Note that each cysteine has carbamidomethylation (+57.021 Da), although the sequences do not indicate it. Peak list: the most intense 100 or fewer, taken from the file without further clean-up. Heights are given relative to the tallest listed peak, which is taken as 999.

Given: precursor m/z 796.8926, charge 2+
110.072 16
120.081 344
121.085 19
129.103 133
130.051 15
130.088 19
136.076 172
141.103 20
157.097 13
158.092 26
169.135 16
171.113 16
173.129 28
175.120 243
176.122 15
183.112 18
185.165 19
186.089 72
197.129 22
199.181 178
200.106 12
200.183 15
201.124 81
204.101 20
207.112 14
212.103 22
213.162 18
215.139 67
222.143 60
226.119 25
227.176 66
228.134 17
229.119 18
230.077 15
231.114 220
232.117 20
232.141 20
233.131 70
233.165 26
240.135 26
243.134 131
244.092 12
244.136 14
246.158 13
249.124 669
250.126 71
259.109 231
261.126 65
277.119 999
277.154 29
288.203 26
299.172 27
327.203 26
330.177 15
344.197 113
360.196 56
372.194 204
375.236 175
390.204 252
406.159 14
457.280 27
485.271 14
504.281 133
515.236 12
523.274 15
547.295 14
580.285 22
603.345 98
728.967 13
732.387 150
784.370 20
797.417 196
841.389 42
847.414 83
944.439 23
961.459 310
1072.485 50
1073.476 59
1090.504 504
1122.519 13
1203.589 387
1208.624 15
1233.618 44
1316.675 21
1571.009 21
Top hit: EFIIENDEVESIR
How sure: high
Mods: none
Theoretical neutral mass: 1591.7730 Da
Error: -1.5 ppm
Share of listed intensity explained: 75%
Bond coverage: 11 of 12
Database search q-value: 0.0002
Taxon: Sordaria macrospora
Precursor neutral mass: 1591.771 Da
Order not fixed by the main ion series: E1-F2
Fragment matches: 120.08 imm(F); 121.09 imm(F) isotope; 158.09 y1-NH3+; 173.13 int SI-CO; 175.12 y1+; 176.12 y1+ isotope; 183.11 int SI-H2O; 199.18 int II-CO; 200.18 int II-CO isotope; 201.12 int SI; 215.14 int IE-CO; 227.18 int II; 229.12 int EV; 230.08 int ND; 243.13 int IE; 244.09 int EN; 244.14 int IE isotope; 249.12 a2+; 250.13 a2+ isotope; 259.11 b2-H2O+; 277.12 b2+; 288.20 y2+; 372.19 b3-H2O+; 375.24 y3+; 390.20 b3+; 485.27 b4-H2O+; 504.28 y4+; 603.35 y5+; 732.39 y6+; 847.41 y7+; 944.44 y8-NH3+; 961.46 y8+; 1072.49 b9-NH3+; 1073.48 y9-NH3+; 1090.50 y9+; 1203.59 y10+; 1316.68 y11+

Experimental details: The sample was taken from Sordaria macrospora. The sample: material: mycelium, biotin affinity-enriched proteins; medium: Biomalt maize medium. Digest: trypsin. The spectra were recorded on Q Exactive HF. Note that fragments of known charge are reported as if singly charged.